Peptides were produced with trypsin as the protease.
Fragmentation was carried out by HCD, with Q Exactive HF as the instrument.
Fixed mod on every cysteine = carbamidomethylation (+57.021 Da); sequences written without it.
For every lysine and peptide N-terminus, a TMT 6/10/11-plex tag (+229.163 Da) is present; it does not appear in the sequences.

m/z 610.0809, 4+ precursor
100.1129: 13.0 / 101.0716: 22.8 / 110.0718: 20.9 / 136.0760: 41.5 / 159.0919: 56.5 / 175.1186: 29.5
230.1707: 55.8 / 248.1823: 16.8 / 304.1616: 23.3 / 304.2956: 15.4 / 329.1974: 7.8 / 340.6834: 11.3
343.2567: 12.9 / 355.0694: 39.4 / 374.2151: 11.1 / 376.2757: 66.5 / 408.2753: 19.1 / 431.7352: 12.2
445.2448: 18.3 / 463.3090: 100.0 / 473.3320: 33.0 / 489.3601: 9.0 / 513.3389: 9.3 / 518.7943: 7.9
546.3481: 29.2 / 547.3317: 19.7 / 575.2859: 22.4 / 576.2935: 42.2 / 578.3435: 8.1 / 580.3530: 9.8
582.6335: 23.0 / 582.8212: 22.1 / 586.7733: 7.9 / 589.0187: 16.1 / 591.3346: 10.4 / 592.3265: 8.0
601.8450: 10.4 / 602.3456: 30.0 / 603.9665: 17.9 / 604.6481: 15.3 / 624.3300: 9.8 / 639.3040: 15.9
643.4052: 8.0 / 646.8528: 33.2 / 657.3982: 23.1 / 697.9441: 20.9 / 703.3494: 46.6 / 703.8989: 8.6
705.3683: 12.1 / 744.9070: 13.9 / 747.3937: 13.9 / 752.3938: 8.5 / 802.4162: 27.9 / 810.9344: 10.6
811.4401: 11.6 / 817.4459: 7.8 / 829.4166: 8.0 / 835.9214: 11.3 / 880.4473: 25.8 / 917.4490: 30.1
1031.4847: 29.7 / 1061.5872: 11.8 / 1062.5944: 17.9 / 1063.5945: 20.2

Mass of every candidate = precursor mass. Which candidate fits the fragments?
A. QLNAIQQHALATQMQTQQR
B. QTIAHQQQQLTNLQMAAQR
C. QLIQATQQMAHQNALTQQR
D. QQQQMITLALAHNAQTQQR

The answer is QTIAHQQQQLTNLQMAAQR, option B. Matched b and y ions stand at 1 for A, 11 for B, 1 for C and 1 for D.

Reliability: confident
Fragment assignments: imm(Q) = 101.0716; imm(H) = 110.0718; y1 = 175.1186; intact tag = 230.1707; y3 = 374.2151; y4 = 445.2448; b7(2+) = 518.7943; y5 = 576.2935; b8(2+) = 582.8212; b4 = 643.4052; b9(2+) = 646.8528; b11-H2O(2+) = 744.9070; b12-NH3(2+) = 802.4162; b12(2+) = 810.9344; b12(2+) M+1 = 811.4401; y7 = 817.4459; y14(2+) = 829.4166